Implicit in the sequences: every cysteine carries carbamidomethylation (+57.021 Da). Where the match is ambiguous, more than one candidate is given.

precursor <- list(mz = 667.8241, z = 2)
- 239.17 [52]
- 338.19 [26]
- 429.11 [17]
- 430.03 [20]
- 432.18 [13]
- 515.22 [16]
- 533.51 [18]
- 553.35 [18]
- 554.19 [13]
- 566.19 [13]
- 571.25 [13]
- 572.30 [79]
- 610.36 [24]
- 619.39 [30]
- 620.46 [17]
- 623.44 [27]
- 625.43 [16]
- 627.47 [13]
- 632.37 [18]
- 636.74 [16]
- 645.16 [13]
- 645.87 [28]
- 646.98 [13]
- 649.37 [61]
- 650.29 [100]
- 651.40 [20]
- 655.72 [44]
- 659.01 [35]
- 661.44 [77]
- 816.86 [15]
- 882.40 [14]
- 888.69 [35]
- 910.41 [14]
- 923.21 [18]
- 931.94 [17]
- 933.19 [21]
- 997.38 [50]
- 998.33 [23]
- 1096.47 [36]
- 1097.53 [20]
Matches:
- THVSGSGHSSSTGK[Label:13C(6)], 80%
- something unlisted, 20%
Peaks accounted for: 239.17 b2; 338.19 b3; 572.30 y6; 659.01 precursor-18^2+; 910.41 y10; 997.38 y11; 998.33 y11 M+1; 1096.47 y12; 1097.53 y12 M+1

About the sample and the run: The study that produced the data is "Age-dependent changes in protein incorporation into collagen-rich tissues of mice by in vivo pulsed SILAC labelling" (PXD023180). Biological source: Mus musculus. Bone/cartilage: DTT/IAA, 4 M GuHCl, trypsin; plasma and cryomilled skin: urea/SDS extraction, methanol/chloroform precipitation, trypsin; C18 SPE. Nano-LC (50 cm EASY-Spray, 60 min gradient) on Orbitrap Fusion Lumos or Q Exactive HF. Sample conditions: treatment: pulsed SILAC heavy lysine diet. Digestion enzyme: trypsin. Method used for fragmentation: CID. Fragment m/z values are accurate only to about 0.5.